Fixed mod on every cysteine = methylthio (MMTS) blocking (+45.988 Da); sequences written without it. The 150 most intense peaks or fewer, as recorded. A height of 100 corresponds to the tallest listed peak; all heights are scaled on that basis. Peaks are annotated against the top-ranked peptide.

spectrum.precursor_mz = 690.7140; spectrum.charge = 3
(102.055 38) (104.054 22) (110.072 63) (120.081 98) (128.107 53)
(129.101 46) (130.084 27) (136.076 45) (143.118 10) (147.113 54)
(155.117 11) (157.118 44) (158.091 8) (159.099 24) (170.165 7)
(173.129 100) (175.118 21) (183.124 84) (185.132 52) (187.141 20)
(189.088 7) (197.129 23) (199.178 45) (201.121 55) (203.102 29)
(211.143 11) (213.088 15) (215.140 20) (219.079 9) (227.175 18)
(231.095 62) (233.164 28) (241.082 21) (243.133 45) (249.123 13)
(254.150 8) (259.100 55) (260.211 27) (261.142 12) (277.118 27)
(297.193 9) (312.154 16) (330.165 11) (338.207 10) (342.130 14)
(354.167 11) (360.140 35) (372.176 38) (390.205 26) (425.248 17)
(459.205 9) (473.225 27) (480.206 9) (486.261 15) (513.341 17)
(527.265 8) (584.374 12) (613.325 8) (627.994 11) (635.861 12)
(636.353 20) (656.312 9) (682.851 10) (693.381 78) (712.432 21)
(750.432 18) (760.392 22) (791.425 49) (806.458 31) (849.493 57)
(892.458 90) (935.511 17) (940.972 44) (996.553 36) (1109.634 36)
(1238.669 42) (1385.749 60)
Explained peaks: 102.06 -> imm. E, 110.07 -> imm. H, 120.08 -> imm. F, 129.10 -> y1-H2O, 130.08 -> y1-NH3, 147.11 -> y1, 173.13 -> a2, 201.12 -> b2, 254.15 -> GPV internal, 312.15 -> b3-H2O, 330.17 -> b3, 342.13 -> TEE-H2O internal, 360.14 -> TEE internal, 372.18 -> EEL internal, 425.25 -> y8++, 459.21 -> b4, 473.23 -> TEEL internal, 513.34 -> y5, 584.37 -> y6, 693.38 -> y12++, 712.43 -> y7, 806.46 -> y14++, 849.49 -> y8, 935.51 -> y16++, 996.55 -> y9, 1109.63 -> y10, 1238.67 -> y11, 1385.75 -> y12
Leading candidate: VTEELIFELFHQAGPVIK (confidence 0.99)
Formula: C98H152N22O27
Monoisotopic mass: 2069.1197 Da
Matched intensity: 46%
Cleavages seen: 12 of 17
Residues whose order the peaks leave open: V1-T2, G14-I17

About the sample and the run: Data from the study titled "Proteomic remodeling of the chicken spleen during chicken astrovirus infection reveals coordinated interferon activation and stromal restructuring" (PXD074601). Sample from Gallus gallus. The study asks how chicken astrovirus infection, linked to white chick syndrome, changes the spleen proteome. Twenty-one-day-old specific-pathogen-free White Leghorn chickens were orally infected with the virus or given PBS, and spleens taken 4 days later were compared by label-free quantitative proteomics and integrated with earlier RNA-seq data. The sample: strain: specific-pathogen-free White Leghorn; material: spleen; time: 4 days post-infection. The protease here was trypsin. The mass spectrometer was Q Exactive.